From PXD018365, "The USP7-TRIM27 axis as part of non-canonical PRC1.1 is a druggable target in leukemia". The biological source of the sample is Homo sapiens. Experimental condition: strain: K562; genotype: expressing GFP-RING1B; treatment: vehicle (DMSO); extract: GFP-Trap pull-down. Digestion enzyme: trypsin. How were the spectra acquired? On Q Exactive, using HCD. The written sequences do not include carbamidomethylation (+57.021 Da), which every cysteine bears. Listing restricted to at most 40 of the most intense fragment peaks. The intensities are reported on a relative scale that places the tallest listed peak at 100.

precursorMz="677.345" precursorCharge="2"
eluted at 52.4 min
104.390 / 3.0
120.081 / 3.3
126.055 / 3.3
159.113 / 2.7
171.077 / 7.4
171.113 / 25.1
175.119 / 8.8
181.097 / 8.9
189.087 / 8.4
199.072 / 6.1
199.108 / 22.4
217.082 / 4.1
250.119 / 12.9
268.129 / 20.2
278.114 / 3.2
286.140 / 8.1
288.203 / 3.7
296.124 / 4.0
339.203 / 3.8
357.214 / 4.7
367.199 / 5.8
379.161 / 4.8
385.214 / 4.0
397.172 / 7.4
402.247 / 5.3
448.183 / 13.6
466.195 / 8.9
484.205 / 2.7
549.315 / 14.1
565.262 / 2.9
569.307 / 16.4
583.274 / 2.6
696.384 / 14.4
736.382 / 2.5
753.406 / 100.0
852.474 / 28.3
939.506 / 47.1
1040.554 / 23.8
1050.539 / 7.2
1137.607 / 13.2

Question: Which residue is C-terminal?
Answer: R = arginine.

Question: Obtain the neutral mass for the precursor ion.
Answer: First m/z − 1.00728, then × 2: 1352.675 Da.

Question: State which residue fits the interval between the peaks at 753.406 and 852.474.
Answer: The residue mass of valine (V) is 99.068, which matches the gap of 99.068.

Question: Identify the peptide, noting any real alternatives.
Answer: ESPTSVGFFNLR (confident)

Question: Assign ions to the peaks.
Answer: y1 at 175.119, y2 at 288.203, y3 at 402.247, y4 at 549.315, y5 at 696.384, y6 at 753.406, y7 at 852.474, y8 at 939.506, y9 at 1040.554, y10 at 1137.607, y10^2+ at 569.307, b2 at 217.082, y6-NH3 at 736.382, b2-H2O at 199.072, b3-H2O at 296.124, b4-H2O at 397.172, b5-H2O at 484.205, b6-H2O at 583.274, a2 at 189.087, a3 at 286.140, internal-PT-CO at 171.113, internal-PT-H2O at 181.097, internal-PT at 199.108, imm(F) at 120.081

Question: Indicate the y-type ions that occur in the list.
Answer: y1, y2, y3, y4, y5, y6, y7, y8, y9 and y10.

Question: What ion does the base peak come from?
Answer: m/z 753.406: y6, the last 6 residues (GFFNLR), charge 1+.

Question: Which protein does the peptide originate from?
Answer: Chromobox protein homolog 2 (CBX2, Q14781), residues 519 to 530.